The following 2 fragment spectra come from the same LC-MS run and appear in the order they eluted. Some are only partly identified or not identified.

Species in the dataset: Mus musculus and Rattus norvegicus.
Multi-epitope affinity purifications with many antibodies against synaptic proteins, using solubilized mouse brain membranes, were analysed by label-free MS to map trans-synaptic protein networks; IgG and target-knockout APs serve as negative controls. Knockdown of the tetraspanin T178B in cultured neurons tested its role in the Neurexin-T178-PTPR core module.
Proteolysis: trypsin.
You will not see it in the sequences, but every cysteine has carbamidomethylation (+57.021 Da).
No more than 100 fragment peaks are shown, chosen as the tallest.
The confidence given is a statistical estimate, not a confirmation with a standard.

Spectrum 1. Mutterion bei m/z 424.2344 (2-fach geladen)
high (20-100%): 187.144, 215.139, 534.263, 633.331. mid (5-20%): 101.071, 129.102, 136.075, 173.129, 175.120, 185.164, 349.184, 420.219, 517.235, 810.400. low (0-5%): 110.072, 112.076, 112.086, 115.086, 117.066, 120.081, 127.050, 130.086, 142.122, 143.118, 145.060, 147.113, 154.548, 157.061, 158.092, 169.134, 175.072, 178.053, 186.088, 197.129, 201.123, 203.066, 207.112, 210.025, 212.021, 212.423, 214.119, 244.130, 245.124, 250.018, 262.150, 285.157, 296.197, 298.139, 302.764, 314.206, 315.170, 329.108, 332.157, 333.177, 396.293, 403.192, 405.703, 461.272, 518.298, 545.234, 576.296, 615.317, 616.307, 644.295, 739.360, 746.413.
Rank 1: TLVNASSR - 99%
Ion assignments:
187.144	a2
633.331	y6
534.263	y5
215.139	b2
420.219	y4
517.235	y5-NH3
349.184	y3
175.120	y1
214.119	VN internal
616.307	y6-NH3
332.157	y3-NH3
615.317	y6-H2O
746.413	y7
175.072	SS internal
186.088	NA internal
158.092	y1-NH3
262.150	y2
245.124	y2-NH3
314.206	b3
157.061	SS-H2O internal
403.192	y4-NH3
296.197	b3-H2O
197.129	b2-H2O
112.086	imm R-NH3
285.157	VNA internal

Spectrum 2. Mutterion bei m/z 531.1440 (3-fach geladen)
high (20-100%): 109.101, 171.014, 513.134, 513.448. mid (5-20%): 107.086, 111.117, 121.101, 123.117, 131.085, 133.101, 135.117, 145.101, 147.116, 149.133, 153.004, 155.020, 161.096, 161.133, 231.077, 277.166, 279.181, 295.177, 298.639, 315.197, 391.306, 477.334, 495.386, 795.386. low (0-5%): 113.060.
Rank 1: unassigned